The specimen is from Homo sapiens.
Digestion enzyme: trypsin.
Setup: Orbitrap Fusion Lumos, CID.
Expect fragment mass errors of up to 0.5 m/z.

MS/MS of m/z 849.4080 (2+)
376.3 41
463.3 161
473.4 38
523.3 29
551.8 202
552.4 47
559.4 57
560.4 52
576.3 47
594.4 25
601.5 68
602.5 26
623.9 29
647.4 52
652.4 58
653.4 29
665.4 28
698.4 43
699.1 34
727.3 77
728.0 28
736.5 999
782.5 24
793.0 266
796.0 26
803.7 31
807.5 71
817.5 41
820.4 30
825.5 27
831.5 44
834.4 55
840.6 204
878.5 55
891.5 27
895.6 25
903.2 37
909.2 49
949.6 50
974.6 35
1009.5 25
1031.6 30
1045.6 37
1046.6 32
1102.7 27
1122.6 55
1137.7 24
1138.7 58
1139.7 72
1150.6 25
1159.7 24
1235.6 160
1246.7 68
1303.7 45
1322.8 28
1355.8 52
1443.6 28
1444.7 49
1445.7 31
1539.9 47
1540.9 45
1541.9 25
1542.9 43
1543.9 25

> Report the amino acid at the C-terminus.
Arginine, symbol R.

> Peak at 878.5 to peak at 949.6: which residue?
The spacing of 71.1 matches alanine (A), whose residue mass is 71.0.

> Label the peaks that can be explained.
y3: 463.3
y4: 576.3
y5: 647.4
y6: 807.5
y7: 878.5
y8: 949.6
y11: 1246.7
y11 2+: 623.9
y12: 1303.7
y12 2+: 652.4
y14 2+: 736.5
y15 2+: 793.0
b9: 820.4
b10: 891.5
b12: 1122.6
b13: 1235.6
y4-NH3: 559.4
p-H2O 2+: 840.6

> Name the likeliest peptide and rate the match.
(+42.01)-ALPAGPAEAAC(+57.02)ALC(+57.02)QR
Certainty: 0.99